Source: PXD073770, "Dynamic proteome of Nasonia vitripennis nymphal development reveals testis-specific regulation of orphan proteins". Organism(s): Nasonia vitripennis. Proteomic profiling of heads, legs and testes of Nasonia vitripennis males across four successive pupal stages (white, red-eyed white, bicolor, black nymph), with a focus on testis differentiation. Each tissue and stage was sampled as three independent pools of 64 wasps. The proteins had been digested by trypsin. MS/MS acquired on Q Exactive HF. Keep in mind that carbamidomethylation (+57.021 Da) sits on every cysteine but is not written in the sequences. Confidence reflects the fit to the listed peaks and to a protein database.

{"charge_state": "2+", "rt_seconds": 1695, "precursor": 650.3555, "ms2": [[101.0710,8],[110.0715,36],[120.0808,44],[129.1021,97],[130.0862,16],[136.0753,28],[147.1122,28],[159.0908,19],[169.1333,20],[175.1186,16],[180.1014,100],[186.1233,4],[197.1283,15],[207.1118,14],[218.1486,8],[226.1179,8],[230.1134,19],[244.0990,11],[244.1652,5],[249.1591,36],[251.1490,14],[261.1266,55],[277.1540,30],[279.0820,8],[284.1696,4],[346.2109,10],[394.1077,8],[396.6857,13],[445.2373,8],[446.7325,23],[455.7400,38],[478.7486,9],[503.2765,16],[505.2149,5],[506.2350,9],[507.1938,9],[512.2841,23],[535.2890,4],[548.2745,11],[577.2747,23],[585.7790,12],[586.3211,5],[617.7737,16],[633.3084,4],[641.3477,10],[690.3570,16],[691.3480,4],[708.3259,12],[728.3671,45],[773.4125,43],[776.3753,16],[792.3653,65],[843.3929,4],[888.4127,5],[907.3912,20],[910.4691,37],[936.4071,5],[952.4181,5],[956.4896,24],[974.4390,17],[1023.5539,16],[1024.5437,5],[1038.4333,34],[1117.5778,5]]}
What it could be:
1. YIIHTQVGSGPK, 0.99
PTMs: none
Calculated mass: 1298.6983 Da
Precursor error: -1.4 ppm
Backbone bonds with an ion: 6 of 11
Taxon: Nasonia vitripennis
Observed mass: 1298.696 Da
Stretches of unproven order: Y1-I2, T5-V7, G8-G10
Marked peaks:
y1: 147.1122
y2: 244.1652
y5: 445.2373
y8: 773.4125
y9: 910.4691
y9^2+: 455.7400
y10: 1023.5539
y10^2+: 512.2841
b2: 277.1540
y1-H2O: 129.1021
y1-NH3: 130.0862
y9-H2O^2+: 446.7325
y10-H2O^2+: 503.2765
a2: 249.1591
parent-H2O^2+: 641.3477
immonium Q: 101.0710
immonium H: 110.0715
immonium Y: 136.0753
Probably co-isolated: LM(+15.99)MDPM(+15.99)TGTNR/2 at m/z 649.78, with y1 175.1186, b2 261.1266, b4 507.1938, y5 548.2745, y7 792.3653, y8 907.3912, y9 1038.4333